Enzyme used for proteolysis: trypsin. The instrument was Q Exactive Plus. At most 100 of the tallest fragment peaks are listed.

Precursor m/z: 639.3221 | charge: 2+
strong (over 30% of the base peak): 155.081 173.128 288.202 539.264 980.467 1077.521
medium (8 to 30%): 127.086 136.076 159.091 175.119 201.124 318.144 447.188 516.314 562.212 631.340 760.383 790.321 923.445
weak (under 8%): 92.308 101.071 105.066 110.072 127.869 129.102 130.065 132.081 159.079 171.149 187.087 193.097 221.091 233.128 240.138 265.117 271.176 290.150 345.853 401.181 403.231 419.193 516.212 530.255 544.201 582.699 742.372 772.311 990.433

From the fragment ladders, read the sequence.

The 2+ precursor at m/z 639.3221 corresponds to a neutral mass of 1276.630 Da.

For the y series, read from the C-terminus and start from water plus a proton (19.018):
y1 175.119: +156.101 = R
y2 288.202: +113.083 = L/I
y3 403.231: +115.029 = D
y4 516.314: +113.083 = L/I
y5 631.340: +115.026 = D
y6 760.383: +129.043 = E
y7 923.445: +163.062 = Y
y8 980.467: +57.022 = G
y9 1077.521: +97.054 = P
End of the y ladder to MH+: 200.12 = maybe L/I + S, or T + V; order not shown

The b-ion series, read from the N-terminus, with a start of 1.007 (one proton):
b2 201.124: +200.117 = maybe L/I + S, or T + V; order not shown
b(n) 990.433: +789.309 = a gap, not read here
The gap from the last b ion to the whole peptide (MH+, less water) is 269.19, which corresponds to maybe L/I + R; order not shown

So far the sequence reads (200.117 Da)PGYEDLDLR, with masses in place of the unread parts. L = Leu or Ile.

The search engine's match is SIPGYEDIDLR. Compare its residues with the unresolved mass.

200.117 = SI (calculated 200.116)
The peptide's calculated mass is 1276.630 Da.

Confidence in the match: 99%
Fragment matches:
288.202 y2
173.128 a2
539.264 y9(2+)
980.467 y8
155.081 int PG
1077.521 y9
760.383 y6
923.445 y7
631.340 y5
136.076 immonium Y
318.144 int PGY
516.314 y4
562.212 int PGYED
175.119 y1
201.124 b2
127.086 int PG-28
447.188 int PGYE
403.231 y3
530.255 y9-18(2+)
193.097 int GY-28
221.091 int GY
271.176 y2-17
990.433 b9
742.372 y6-18